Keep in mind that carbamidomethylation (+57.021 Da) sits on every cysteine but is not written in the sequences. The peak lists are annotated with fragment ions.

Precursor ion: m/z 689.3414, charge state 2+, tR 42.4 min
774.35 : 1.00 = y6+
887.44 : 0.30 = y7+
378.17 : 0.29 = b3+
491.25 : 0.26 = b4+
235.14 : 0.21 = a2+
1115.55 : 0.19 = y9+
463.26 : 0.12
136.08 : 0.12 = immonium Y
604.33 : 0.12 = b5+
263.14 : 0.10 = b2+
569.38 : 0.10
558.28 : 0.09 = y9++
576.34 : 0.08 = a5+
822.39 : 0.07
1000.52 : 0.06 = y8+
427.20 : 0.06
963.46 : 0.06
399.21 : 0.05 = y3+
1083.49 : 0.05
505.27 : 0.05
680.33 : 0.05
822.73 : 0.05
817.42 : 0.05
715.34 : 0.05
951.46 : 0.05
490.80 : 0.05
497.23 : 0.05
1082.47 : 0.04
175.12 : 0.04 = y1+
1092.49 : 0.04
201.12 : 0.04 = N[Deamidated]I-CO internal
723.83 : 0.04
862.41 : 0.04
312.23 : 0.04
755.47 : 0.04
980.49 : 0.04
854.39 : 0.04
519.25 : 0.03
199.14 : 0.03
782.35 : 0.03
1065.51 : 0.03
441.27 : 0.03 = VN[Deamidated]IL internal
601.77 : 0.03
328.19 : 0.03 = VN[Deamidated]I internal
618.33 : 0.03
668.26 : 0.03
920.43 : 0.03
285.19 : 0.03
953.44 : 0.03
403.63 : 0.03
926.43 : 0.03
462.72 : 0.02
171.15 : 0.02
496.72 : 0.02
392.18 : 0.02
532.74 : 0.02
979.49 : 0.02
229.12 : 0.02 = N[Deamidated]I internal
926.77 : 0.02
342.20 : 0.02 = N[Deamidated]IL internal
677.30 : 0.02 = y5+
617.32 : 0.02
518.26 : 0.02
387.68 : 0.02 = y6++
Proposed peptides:
- YVN[Deamidated]ILPYDHSR (0.99)
Modifications: deamidation on N3
Chemical formula: C63H92N16O19
Monoisotopic mass: 1376.6725 Da
Backbone bonds with an ion: 7 of 10
Source protein: Receptor-type tyrosine-protein phosphatase alpha (PTPRA, P18433)
Residues: 271-281

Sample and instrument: The sample analysed here came from Homo sapiens. Peptides were produced with trypsin as the protease. The peptide ions were fragmented by HCD.